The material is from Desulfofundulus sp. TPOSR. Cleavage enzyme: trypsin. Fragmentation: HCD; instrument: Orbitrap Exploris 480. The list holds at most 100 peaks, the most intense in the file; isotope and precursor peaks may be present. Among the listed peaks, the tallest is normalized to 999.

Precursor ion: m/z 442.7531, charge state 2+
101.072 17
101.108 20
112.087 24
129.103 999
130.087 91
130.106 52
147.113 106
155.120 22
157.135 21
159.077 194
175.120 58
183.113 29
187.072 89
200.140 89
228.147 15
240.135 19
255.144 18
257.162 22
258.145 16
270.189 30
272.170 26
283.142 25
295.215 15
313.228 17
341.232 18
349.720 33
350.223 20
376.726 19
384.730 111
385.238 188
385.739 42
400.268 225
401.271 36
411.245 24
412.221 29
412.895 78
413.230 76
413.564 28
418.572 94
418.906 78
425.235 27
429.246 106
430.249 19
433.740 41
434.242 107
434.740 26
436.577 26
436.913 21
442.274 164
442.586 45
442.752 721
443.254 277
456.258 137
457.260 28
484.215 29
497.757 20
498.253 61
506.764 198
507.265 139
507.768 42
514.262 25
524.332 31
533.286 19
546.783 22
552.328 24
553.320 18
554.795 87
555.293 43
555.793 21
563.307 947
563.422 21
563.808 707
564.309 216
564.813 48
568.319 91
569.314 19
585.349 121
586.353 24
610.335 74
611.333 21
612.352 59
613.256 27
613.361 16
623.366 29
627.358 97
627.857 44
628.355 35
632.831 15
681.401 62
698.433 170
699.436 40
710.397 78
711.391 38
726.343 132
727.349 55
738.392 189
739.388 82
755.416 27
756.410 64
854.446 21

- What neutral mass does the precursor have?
  883.492 Da, obtained as 2 × (m/z − 1.00728).

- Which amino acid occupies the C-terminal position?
  It is lysine (K).

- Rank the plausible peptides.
  DAIRPGQK - very strong

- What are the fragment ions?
  101.072 imm(Q), 101.108 imm(K), 112.087 imm(R-NH3), 129.103 y1-H2O, 130.087 y1-NH3, 130.106 y1-H2O iso1, 147.113 y1, 159.077 a2, 187.072 b2, 257.162 y2-H2O, 258.145 y2-NH3, 283.142 internal PGQ, 341.232 internal AIR, 349.720 y6²⁺, 350.223 y6²⁺ iso1, 376.726 y7-NH3²⁺, 385.238 y7²⁺, 385.739 y7²⁺ iso1, 412.221 y4-NH3, 429.246 y4, 430.249 y4 iso1, 434.242 prec-NH3²⁺, 434.740 prec-NH3²⁺ iso1, 442.752 prec²⁺, 443.254 prec²⁺ iso1, 456.258 b4, 457.260 b4 iso1, 568.319 y5-NH3, 585.349 y5, 586.353 y5 iso1, 610.335 b6, 611.333 b6 iso1, 681.401 y6-NH3, 698.433 y6, 699.436 y6 iso1, 710.397 a7, 738.392 b7

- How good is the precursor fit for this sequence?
  m/z (calc) = 442.7511; error = +4.6 ppm.

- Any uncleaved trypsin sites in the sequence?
  No site was missed.

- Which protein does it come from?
  Adenine phosphoribosyltransferase (apt, A0A1M6LXN9, Desulfofundulus thermosubterraneus), residues 106 to 113.

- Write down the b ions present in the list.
  b2, b4, b6 and b7.